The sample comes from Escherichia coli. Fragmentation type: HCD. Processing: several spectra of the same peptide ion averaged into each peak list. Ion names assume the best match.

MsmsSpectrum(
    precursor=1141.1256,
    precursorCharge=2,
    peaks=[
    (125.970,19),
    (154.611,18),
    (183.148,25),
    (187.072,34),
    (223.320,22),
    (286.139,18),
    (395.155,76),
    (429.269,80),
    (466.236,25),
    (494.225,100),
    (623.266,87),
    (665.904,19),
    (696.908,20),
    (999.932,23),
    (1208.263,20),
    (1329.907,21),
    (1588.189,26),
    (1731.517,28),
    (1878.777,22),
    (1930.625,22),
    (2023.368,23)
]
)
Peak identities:
- 429.269: y4
- 395.155: b4
- 494.225: b5
- 623.266: b6
- 466.236: a5
- 187.072: int(GE)
- 286.139: int(GEV)
Proposed peptide: Q(pyro)PGEVEVPVIGGHSGVTILPLLS
Confidence: 60%